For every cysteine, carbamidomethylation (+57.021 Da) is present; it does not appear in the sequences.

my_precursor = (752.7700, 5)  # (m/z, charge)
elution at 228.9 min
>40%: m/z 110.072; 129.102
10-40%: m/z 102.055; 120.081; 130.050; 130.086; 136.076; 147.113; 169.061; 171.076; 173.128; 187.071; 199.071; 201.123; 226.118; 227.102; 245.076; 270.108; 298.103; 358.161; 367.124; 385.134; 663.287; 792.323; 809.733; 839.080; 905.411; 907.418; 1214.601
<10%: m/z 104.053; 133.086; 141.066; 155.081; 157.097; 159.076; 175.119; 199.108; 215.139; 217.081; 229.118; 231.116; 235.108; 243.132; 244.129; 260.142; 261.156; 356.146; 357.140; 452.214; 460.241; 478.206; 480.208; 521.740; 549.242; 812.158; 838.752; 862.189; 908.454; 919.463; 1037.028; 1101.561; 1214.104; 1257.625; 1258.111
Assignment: EGESLEDLMKLSPEELLLRWANYHLENAGCNK isolated at M+1, probable / EGESLEDLMKLSPEELLLRWAN[Deamidated]YHLENAGCNK, outside chance
Deamidation and a 13C precursor both add about 1 Da.
Mods: only the fixed ones
Formula: C163H256N44O54S2
Intensity explained: 57%
Bond coverage: 11 of 31
Residues whose order the peaks leave open: E1-G2, E3-L11, P13-Y23, G29-C30
Ions assigned under the best match:
ion	m/z
a1	102.055
immonium M	104.053
immonium H	110.072
y1-H2O	129.102
y1-NH3	130.086
immonium Y	136.076
y1	147.113
a2	159.076
b2-H2O	169.061
b2	187.071
y2-NH3	244.129
y2	261.156
b3-H2O	298.103
int(PEE)	356.146
int(LED)	358.161
b4-H2O	385.134
y4	478.206
y9^2	521.740
y5	549.242
y6	663.287
y7	792.323
y20^3	809.733
y21^3	838.752
y21^3 13C	839.080
y8	905.411
y20^2	1214.104
y20^2 13C	1214.601
y21^2	1257.625

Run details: In terms of species, the sample is from Homo sapiens. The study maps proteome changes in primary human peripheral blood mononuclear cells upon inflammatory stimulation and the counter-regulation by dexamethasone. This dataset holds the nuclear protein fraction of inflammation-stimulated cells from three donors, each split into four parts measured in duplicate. The sample: material: peripheral blood mononuclear cells; treatment: inflammatory stimulation; extract: nuclear proteins; method: Q Exactive LC-MS/MS. The digest was prepared with trypsin. For these spectra the fragmentation method was HCD.